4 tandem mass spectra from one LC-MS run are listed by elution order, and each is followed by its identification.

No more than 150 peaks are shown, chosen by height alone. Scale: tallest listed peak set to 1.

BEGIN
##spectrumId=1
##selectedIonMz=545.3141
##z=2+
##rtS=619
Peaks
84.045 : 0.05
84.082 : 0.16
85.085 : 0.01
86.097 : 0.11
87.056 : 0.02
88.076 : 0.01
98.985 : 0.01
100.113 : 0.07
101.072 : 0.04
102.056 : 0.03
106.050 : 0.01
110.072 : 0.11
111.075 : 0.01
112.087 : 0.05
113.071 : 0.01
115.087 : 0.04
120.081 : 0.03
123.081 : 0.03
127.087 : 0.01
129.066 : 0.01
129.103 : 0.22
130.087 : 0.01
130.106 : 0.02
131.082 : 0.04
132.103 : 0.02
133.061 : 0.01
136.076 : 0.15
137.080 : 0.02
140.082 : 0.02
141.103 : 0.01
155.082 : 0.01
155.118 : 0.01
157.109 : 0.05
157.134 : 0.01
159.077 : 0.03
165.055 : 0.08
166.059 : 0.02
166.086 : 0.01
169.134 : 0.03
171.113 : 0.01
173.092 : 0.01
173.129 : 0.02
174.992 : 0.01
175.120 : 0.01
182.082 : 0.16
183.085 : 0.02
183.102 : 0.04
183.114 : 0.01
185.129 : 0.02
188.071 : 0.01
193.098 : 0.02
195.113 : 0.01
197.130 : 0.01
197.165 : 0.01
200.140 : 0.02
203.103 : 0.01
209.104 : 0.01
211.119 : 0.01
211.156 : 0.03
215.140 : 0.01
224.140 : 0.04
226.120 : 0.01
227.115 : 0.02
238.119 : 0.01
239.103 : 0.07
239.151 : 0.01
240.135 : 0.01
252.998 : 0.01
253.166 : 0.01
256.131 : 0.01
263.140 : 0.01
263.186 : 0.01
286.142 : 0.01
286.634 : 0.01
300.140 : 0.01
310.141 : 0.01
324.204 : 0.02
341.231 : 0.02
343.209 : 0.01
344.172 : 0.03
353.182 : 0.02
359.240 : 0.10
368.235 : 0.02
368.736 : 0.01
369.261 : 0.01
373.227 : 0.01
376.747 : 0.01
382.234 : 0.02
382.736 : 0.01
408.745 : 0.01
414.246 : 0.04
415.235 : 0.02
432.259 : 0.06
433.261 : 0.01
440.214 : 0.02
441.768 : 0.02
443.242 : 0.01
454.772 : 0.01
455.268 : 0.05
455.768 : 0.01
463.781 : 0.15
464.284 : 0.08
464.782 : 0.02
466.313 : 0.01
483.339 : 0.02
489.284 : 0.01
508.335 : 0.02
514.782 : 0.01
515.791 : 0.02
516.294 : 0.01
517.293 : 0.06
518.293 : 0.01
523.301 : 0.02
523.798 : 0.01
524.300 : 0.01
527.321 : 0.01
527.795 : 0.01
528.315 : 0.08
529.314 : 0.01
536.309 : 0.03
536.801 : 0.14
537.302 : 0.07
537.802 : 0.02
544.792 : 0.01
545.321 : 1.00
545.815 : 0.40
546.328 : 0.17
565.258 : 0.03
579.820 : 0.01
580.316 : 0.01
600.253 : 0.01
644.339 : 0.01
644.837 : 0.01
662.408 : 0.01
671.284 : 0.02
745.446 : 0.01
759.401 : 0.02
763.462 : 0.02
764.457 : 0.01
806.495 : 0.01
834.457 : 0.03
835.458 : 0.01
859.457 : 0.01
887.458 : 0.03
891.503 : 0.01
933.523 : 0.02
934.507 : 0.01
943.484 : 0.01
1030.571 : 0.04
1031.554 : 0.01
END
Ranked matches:
1. RVIRPGTAGY (near certain, 99%)
Calculated mass: 1088.6091 Da
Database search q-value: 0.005
Taxon: Nitrospira moscoviensis
Termini: one end was not made by the enzyme
Peak identities: imm(L/I) at 86.10, imm(R-17) at 112.09, imm(Y) at 136.08, imm(Y) M+1 at 137.08, y1 at 182.08, y1 M+1 at 183.09, internal-PGT-18 at 238.12, y2 at 239.10, b2-17 at 239.15, internal-PGT at 256.13, y3 at 310.14, b3 at 369.26, b7-17^2+ at 382.23, b7-17^2+ M+1 at 382.74, b9^2+ at 454.77, internal-VIRP at 466.31, b4-17 at 508.34, prec-18^2+ at 536.31, prec-17^2+ at 536.80, prec-17^2+ M+1 at 537.30, prec-17^2+ M+2 at 537.80, y6 at 565.26, b6-17 at 662.41, b7-17 at 763.46, y8 at 834.46, y8 M+1 at 835.46, b9-17 at 891.50, y9 at 933.52

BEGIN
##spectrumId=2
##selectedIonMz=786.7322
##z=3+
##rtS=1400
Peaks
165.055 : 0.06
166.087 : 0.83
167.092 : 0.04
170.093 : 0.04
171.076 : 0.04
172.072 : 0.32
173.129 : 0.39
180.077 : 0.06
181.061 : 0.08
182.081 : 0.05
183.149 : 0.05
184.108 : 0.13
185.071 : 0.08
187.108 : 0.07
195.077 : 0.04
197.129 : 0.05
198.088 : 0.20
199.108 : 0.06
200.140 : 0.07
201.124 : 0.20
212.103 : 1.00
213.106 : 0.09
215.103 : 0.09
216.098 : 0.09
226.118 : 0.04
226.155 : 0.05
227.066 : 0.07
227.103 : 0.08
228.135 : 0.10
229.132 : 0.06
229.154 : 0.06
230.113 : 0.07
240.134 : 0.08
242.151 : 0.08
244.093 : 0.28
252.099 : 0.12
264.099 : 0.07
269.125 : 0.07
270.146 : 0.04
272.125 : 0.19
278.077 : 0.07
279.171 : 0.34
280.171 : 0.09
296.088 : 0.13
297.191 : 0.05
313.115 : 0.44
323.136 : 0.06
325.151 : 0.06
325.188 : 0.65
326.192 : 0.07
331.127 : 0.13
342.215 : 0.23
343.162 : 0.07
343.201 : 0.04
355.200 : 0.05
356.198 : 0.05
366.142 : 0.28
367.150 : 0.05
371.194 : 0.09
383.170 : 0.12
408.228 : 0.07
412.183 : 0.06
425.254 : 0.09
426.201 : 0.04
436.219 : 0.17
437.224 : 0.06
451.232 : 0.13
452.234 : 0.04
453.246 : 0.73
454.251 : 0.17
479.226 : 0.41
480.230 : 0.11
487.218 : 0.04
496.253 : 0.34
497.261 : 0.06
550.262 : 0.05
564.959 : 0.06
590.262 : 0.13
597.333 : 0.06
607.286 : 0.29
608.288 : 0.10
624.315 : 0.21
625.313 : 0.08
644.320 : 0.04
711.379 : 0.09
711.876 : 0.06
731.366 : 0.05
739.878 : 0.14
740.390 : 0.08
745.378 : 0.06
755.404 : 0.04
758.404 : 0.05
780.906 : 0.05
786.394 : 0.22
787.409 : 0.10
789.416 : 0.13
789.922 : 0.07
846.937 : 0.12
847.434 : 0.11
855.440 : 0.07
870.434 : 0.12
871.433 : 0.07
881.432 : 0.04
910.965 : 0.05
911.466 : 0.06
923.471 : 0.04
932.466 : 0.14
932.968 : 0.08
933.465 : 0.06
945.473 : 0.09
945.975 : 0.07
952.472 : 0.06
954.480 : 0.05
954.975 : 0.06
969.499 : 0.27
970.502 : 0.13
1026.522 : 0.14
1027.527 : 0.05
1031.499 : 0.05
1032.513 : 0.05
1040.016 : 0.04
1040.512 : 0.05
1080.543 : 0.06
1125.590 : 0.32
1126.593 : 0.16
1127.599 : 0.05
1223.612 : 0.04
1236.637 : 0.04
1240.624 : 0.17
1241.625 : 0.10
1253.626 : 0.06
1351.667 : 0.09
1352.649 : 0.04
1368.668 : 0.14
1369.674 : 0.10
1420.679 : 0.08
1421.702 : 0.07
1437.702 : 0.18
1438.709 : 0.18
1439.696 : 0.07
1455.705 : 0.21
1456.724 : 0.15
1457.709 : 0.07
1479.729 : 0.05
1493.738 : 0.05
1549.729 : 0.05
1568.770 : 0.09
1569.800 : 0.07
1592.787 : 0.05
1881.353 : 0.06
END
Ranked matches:
1. GNPNLQPEKNKSADVGVDQSLF as its M+1 isotope (very likely, 90%)
Calculated mass: 2356.1659 Da
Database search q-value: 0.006
Taxon: Nitrospira moscoviensis
Peak identities: y1 at 166.09, y1 M+1 at 167.09, b2 at 172.07, b3-17 at 252.10, b3 at 269.13, internal-DVG at 272.13, y2 at 279.17, internal-DQS-18 at 313.12, internal-PNL at 325.19, internal-PNL M+1 at 326.19, internal-DQS at 331.13, internal-VDQ at 343.16, internal-PEK at 355.20, b4-17 at 366.14, internal-DVGV at 371.19, b4 at 383.17, internal-PNLQ at 453.25, internal-PNLQ M+1 at 454.25, b5-17 at 479.23, b5-17 M+1 at 480.23, b5 at 496.25, b5 M+1 at 497.26, internal-PEKNK at 597.33, b6-17 at 607.29, b6-17 M+1 at 608.29, b6 at 624.32, b6 M+1 at 625.31, prec^3+ at 786.39, b18^2+ at 932.47, b18^2+ M+1 at 932.97, b18^2+ M+2 at 933.47, b20-17^2+ at 1031.50, b20^2+ at 1040.02, b20^2+ M+1 at 1040.51, b14 at 1493.74

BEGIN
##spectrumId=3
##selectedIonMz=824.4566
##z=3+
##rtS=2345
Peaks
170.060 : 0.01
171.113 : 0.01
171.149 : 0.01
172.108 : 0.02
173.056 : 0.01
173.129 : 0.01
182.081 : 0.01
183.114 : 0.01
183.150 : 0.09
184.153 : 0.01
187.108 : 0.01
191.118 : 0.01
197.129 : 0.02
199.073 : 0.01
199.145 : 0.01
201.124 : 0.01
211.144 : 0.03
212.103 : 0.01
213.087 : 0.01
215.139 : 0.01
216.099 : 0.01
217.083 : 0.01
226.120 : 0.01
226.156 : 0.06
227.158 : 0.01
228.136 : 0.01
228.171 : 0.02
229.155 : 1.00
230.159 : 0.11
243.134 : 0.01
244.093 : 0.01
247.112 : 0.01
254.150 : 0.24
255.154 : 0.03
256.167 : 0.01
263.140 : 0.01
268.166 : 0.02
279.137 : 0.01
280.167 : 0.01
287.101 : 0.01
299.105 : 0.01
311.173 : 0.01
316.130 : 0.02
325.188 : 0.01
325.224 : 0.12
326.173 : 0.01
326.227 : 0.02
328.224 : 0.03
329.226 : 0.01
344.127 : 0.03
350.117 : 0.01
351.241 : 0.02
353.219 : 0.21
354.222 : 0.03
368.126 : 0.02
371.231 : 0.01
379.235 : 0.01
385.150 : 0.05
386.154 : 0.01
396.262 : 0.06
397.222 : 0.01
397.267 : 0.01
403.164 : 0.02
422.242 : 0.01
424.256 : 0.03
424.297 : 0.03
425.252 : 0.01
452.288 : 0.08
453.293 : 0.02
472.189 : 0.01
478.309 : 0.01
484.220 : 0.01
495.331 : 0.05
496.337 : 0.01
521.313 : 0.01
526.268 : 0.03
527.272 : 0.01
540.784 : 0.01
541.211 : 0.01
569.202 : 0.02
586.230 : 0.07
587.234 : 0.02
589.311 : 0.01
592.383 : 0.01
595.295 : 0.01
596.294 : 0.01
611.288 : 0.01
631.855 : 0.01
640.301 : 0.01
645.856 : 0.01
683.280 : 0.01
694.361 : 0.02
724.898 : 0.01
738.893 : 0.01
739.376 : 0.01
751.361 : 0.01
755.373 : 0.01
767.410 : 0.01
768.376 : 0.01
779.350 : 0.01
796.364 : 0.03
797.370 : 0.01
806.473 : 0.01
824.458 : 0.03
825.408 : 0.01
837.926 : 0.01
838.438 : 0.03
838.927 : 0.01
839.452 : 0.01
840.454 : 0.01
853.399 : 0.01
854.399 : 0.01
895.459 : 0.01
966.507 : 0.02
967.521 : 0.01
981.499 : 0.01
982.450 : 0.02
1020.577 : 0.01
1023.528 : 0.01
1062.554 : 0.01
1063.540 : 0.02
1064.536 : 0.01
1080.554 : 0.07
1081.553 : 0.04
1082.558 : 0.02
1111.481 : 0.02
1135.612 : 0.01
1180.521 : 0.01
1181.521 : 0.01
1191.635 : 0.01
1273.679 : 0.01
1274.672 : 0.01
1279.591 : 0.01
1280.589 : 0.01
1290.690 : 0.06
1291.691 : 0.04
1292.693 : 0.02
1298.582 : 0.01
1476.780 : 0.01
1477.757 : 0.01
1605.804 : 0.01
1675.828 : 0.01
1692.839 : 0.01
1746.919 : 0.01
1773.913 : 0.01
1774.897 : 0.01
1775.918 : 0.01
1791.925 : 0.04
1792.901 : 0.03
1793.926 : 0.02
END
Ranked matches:
1. VKGPIPMDGANPIWESVPGVVVPL (very likely, 90%)
Calculated mass: 2470.3294 Da
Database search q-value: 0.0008
Taxon: Nitrospira moscoviensis
Termini: one end was not made by the enzyme
Peak identities: internal-VV-28 at 171.15, internal-DG at 173.06, b4-17^2+ at 183.11, internal-SV at 187.11, internal-VP at 197.13, internal-ES-18 at 199.07, internal-VV at 199.15, b2-17 at 211.14, internal-NP at 212.10, internal-ES at 217.08, b2 at 228.17, y2 at 229.16, y2 M+1 at 230.16, internal-DGA at 244.09, internal-VPG at 254.15, internal-VPG M+1 at 255.15, internal-GVV at 256.17, b3-17 at 268.17, internal-WE at 316.13, internal-NPI at 325.19, y3 at 328.22, y3 M+1 at 329.23, internal-PMD at 344.13, internal-VPGV at 353.22, internal-VPGV M+1 at 354.22, internal-WES-18 at 385.15, internal-WES-18 M+1 at 386.15, internal-KGPI at 396.26, internal-PIW at 397.22, internal-KGPI M+1 at 397.27, internal-WES at 403.16, internal-PGVVV at 452.29, internal-PGVVV M+1 at 453.29, internal-PMDGA at 472.19, b5-17 at 478.31, b5 at 495.33, b5 M+1 at 496.34, internal-PIWE at 526.27, internal-PIWE M+1 at 527.27, b11^2+ at 540.78, internal-PMDGAN at 586.23, internal-PMDGAN M+1 at 587.23, b12^2+ at 589.31, b6 at 592.38, internal-PIPMDG at 611.29, b13^2+ at 645.86, b14^2+ at 738.89, prec^3+ at 824.46, b16-18^2+ at 837.93, b8 at 838.44, b10 at 966.51, b11-18 at 1062.55, b11-17 at 1063.54, b11-17 M+1 at 1064.54, b11 at 1080.55, b11 M+1 at 1081.55, b11 M+2 at 1082.56, b13-17 at 1273.68, b13-17 M+1 at 1274.67, b13 at 1290.69, b13 M+1 at 1291.69, b13 M+2 at 1292.69, b14 at 1476.78, b15 at 1605.80, b16-17 at 1675.83, b16 at 1692.84, b17-18 at 1773.91, b17-17 at 1774.90, b17 at 1791.93

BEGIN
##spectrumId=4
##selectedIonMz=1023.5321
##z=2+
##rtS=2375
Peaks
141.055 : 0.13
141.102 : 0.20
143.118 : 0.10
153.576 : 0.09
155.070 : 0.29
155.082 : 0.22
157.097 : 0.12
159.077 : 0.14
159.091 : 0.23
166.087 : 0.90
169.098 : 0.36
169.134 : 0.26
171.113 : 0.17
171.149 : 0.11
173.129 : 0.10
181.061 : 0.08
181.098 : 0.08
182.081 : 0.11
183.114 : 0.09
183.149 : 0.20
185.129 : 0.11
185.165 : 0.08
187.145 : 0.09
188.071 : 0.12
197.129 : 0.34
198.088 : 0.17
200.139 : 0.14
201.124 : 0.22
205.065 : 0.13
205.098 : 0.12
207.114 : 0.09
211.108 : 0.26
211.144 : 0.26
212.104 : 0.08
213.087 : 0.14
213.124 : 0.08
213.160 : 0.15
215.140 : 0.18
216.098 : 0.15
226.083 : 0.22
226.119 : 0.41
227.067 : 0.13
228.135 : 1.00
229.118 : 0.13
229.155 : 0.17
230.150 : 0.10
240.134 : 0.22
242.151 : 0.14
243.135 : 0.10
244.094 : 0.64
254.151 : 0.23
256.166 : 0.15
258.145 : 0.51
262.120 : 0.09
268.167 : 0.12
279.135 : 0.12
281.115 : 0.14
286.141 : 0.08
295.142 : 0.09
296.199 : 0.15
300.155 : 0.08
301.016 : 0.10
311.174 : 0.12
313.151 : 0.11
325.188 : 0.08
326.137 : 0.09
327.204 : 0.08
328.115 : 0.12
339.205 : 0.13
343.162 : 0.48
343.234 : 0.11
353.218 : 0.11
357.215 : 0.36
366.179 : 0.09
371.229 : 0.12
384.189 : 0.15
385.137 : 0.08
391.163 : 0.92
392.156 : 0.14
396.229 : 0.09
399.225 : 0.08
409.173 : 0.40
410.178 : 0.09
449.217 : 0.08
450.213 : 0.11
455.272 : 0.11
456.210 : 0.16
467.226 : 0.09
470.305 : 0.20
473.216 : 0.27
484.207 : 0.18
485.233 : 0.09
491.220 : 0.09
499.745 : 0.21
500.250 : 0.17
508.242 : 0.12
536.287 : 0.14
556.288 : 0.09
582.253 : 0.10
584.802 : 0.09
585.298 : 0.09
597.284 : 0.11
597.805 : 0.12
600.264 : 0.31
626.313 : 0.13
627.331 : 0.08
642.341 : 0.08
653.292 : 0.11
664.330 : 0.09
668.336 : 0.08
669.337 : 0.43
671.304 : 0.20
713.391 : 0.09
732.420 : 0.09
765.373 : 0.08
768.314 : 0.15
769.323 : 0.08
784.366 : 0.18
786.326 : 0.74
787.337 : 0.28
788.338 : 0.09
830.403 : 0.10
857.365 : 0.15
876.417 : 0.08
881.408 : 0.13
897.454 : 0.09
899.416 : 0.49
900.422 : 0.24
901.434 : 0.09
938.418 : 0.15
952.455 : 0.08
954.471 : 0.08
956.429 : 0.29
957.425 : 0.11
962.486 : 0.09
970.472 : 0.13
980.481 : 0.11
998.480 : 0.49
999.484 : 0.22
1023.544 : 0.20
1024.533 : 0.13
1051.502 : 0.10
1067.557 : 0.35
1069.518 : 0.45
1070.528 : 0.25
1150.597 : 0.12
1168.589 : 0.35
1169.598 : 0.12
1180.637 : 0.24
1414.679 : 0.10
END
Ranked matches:
1. VAPAGSATDADIVITGVVQDF (very likely, 90%)
Calculated mass: 2045.0317 Da
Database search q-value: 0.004
Taxon: Nitrospira moscoviensis
Termini: one end was not made by the enzyme
Peak identities: a2 at 143.12, y1 at 166.09, b2 at 171.11, internal-AGS-18 at 198.09, internal-AGS at 216.10, internal-PAG at 226.12, internal-APA at 240.13, internal-GVV at 256.17, internal-TGV at 258.15, b3 at 268.17, y2 at 281.12, internal-ADI at 300.16, internal-PAGS at 313.15, internal-VVQ at 327.20, b4 at 339.21, internal-VQD at 343.16, internal-TGVV at 357.22, internal-VITG at 371.23, internal-PAGSA at 384.19, y3-18 at 391.16, b5 at 396.23, internal-ADIV at 399.23, y3 at 409.17, y3 M+1 at 410.18, internal-PAGSAT at 485.23, y4-17 at 491.22, y4 at 508.24, b7-18 at 536.29, y6 at 664.33, y7 at 765.37, b11-18 at 938.42, b11 at 956.43, b11 M+1 at 957.43, b12-18 at 1051.50, b12 at 1069.52, b12 M+1 at 1070.53, b13 at 1168.59, b13 M+1 at 1169.60

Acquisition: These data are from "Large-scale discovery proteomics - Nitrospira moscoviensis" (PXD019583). The origin of the sample is Nitrospira moscoviensis. The sample: strain: M-1; genome: NZ_CP011801.1; material: cells; medium: NOB mineral salts medium with nitrite; setting: membrane bioreactor, steady state; extract: membrane protein fraction (DDM solubilised). Enzyme: chymotrypsin. Instrument: Q Exactive.